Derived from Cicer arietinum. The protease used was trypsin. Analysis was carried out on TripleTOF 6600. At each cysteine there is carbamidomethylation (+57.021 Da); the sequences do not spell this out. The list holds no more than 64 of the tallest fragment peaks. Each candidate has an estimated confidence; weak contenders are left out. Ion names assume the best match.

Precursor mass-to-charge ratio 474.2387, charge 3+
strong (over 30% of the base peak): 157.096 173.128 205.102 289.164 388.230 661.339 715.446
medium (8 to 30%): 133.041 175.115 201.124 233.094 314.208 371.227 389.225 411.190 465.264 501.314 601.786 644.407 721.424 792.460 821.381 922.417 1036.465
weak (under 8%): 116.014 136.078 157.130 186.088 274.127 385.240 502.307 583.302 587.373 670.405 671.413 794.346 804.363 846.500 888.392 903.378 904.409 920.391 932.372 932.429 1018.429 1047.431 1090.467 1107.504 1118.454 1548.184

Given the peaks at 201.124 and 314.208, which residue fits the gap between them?
For a gap of 113.084, the match is leucine or isoleucine (L/I), with residue mass 113.084.

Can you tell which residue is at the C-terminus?
The residue is arginine (R).

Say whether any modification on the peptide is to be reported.
No, none.

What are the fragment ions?
289.164 y2 +NR
388.230 y3 +V
501.314 y4 +L
661.339 y5 +C
821.381 y6 +C
411.190 y6^2
922.417 y7 +T
1036.465 y8 +N
1107.504 y9 +A
201.124 b2 +SL
314.208 b3 +I
385.240 b4 +A
920.391 b8
804.363 y6-17
904.409 y7-18
1090.467 y9-17
601.786 y10-18^2
583.302 b6-17
903.378 b8-17
173.128 a2
186.088 AN internal

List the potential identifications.
#1 SLIANTCCLVNR (very high, 99%)